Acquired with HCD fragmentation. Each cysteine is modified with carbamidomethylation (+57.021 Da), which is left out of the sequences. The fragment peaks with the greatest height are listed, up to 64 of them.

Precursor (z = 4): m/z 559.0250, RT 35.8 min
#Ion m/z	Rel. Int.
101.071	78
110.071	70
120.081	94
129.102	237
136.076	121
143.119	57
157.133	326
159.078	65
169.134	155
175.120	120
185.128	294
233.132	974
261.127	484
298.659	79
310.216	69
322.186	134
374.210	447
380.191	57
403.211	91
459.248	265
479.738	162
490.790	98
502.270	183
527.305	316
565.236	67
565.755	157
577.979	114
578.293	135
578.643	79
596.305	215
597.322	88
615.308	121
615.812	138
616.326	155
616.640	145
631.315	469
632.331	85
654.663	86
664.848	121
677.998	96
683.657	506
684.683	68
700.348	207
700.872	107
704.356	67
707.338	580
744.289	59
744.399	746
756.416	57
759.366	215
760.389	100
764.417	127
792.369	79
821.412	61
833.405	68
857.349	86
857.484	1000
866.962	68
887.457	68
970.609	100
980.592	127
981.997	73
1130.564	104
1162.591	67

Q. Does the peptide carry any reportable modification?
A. No, none to report.

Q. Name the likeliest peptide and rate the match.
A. IASDDGFKAVVGDAQYHHFR
Estimated confidence: very strong, 99%

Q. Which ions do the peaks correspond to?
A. 175.120 y1+, 322.186 y2+, 459.248 y3+, 596.305 y4+, 298.659 y4++, 759.366 y5+, 380.191 y5++, 479.738 y7++, 565.755 y9++, 700.348 y12++, 683.657 y18+++, 707.338 y19+++, 185.128 b2+, 578.293 y4-H2O+, 157.133 a2+, 101.071 Imm-Q, 110.071 Imm-H, 120.081 Imm-F, 136.076 Imm-Y